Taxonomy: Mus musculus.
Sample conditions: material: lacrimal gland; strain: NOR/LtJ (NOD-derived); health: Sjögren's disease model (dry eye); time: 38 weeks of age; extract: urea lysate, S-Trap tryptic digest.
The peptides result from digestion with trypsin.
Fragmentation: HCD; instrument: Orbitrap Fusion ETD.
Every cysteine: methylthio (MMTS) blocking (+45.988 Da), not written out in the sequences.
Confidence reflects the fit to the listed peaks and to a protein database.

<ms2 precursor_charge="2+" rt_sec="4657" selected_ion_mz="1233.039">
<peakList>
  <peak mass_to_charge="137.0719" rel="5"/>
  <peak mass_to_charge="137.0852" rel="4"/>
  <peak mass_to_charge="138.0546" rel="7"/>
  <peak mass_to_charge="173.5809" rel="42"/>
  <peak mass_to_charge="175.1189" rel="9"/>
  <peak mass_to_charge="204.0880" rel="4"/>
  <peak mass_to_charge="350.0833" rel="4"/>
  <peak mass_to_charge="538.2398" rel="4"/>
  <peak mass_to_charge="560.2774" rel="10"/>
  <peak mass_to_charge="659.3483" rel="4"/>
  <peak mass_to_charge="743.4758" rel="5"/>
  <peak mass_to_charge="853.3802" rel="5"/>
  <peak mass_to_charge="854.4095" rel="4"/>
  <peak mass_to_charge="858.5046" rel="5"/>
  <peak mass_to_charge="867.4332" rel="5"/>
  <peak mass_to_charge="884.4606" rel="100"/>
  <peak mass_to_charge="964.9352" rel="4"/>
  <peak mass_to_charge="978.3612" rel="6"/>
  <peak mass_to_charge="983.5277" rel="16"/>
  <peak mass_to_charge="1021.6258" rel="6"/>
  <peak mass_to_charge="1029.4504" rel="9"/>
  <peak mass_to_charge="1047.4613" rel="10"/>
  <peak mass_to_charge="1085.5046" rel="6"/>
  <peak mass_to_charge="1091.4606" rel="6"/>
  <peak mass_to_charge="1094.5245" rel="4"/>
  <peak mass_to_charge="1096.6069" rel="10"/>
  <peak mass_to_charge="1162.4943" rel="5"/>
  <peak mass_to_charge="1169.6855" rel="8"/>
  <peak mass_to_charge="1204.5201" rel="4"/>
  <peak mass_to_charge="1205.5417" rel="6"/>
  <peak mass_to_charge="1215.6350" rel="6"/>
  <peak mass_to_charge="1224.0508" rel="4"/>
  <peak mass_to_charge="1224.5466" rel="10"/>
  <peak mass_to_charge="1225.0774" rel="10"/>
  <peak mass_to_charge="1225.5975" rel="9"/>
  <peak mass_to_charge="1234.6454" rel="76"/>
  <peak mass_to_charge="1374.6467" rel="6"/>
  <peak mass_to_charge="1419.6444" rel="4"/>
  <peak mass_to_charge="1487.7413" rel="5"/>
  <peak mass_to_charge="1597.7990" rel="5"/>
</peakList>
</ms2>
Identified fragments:
ion	m/z
y4	538.2398
y7	853.3802
y9	1047.4613
y10	1162.4943
y12	1374.6467
y13	1487.7413
b3	350.0833
b8	978.3612
b9	1091.4606
b10	1204.5201
b19++	1085.5046
y9-H2O	1029.4504
y15-H2O++	854.4095
prec-H2O++	1224.0508
prec-NH3++	1224.5466
Top candidate: CEAFGWHTIIVDGHSVEELCK, good
Modified residues: only the fixed ones | Calculated mass: 2464.0684 Da | Share of listed intensity explained: 20% | Protein: Transketolase (Tkt, P40142) | Position in protein: 206-226 | Precursor neutral mass: 2464.063 Da | Order taken from the database: C1-A3, F4-T8, G13-H14, S15-E17, E18-L19, C20-K21